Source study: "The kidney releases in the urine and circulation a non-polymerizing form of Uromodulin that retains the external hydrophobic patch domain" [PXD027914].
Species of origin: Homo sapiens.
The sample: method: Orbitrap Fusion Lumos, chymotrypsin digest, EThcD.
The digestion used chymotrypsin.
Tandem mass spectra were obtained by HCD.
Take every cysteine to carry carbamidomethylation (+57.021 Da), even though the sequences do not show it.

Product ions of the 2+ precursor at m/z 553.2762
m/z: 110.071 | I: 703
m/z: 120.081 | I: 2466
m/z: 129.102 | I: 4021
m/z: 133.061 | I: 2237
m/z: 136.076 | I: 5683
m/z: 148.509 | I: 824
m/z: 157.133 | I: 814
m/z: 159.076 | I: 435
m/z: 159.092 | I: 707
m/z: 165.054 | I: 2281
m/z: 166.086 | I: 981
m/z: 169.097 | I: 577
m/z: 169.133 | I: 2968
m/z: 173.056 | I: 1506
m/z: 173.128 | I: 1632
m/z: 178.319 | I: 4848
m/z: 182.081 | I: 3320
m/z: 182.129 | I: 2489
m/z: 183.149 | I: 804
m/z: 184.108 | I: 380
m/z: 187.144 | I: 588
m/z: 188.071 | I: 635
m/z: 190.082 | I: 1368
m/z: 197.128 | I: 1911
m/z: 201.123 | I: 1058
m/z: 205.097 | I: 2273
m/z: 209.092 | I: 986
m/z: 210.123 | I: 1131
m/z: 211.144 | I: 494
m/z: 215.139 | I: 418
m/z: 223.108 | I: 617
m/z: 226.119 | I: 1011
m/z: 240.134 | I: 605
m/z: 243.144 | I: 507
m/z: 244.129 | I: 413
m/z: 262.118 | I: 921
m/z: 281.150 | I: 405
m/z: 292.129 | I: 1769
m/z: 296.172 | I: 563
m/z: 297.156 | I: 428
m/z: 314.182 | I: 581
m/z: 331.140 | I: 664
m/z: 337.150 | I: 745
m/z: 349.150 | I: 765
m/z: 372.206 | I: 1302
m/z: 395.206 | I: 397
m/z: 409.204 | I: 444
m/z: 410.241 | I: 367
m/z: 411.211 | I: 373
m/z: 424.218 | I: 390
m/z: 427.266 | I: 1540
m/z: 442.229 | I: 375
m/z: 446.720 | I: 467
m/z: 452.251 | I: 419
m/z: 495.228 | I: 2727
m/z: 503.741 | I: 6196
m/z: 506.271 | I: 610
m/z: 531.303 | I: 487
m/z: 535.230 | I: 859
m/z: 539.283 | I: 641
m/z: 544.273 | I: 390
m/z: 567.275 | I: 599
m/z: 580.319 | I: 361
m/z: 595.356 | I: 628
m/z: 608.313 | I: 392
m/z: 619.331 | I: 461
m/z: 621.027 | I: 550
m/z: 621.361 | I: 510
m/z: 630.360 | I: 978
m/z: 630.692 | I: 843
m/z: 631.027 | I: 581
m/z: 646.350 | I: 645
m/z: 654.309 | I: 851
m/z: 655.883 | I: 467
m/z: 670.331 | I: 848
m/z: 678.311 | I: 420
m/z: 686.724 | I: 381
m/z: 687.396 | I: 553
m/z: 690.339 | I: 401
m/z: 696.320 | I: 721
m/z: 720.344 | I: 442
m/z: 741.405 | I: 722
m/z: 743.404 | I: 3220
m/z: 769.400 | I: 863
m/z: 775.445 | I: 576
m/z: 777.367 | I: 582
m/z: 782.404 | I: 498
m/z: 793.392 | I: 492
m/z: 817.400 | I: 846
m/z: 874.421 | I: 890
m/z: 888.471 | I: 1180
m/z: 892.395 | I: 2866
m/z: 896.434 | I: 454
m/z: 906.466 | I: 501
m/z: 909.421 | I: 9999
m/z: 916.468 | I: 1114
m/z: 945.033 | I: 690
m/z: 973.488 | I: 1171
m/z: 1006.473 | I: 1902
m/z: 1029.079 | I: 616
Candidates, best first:
1. VPPRDGFFGN [firm, 99%]
Modified residues: none; Elemental formula: C51H72N14O14; Calculated monoisotopic mass: 1104.5352 Da; Mass error: +2.4 ppm; Explained intensity: 37%; Bonds covered: 5 of 9; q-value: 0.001
Ion assignments: 133.061 -> y1; 190.082 -> y2; 337.150 -> y3; 909.421 -> y8; 1006.473 -> y9; 503.741 -> y9++; 197.128 -> b2; 769.400 -> b7; 916.468 -> b8; 973.488 -> b9; 173.056 -> y2-NH3; 892.395 -> y8-NH3; 495.228 -> y9-NH3++; 169.133 -> a2; 741.405 -> a7; 888.471 -> a8; 544.273 -> parent-H2O++; 670.331 -> internal PPRDGF; 720.344 -> internal PRDGFF; 120.081 -> F immonium